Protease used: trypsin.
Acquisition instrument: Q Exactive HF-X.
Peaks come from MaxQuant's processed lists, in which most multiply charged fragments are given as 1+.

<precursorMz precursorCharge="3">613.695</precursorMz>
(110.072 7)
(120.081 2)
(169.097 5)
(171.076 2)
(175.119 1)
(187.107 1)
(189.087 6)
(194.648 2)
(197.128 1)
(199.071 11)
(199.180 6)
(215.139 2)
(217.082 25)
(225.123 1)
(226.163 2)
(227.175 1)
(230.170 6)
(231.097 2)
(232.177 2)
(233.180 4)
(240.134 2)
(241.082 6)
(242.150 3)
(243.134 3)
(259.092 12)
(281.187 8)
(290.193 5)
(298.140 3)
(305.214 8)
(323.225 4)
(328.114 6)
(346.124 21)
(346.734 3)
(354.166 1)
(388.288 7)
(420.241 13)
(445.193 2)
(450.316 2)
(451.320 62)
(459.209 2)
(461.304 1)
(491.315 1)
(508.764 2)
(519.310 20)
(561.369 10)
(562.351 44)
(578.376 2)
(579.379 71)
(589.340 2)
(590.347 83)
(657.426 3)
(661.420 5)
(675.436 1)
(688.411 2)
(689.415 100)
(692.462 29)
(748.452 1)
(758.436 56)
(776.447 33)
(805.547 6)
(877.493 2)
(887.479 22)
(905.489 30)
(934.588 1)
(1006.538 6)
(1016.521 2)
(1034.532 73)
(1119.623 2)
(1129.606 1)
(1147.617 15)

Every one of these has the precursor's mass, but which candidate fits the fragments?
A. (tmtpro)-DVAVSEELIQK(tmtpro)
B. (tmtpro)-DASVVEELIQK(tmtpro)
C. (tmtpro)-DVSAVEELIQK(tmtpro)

A

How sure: 0.99
Identified fragments: 689.42 b4; 590.35 b3; 1034.53 b7; 579.38 y2; 451.32 y1; 758.44 b5-H2O; 562.35 a3; 776.45 b5; 905.49 b6; 692.46 y3; 217.08 int(SE); 887.48 b6-H2O; 346.12 int(SEE); 519.31 b2; 1147.62 b8; 420.24 b1; 259.09 int(EE); 199.07 int(SE-H2O); 561.37 y2-H2O; 305.21 tag ion; 189.09 int(SE-CO); 328.11 int(SEE-H2O); 805.55 y4; 1006.54 a7; 241.08 int(EE-H2O); 199.18 int(LI-CO); 169.10 int(VS-H2O); 661.42 a4; 290.19 y2^2+; 242.15 int(IQ); 243.13 int(EL); 346.73 y3^2+; 226.16 y1^2+; 1119.62 a8; 877.49 a6; 1016.52 b7-H2O; 215.14 int(EL-CO); 445.19 int(VSEE); 459.21 int(SEEL); 231.10 int(EE-CO); 225.12 int(EL-H2O); 227.18 int(LI); 491.32 a2; 748.45 a5; 1129.61 b8-H2O; 187.11 int(VS); 934.59 y5; 675.44 y3-NH3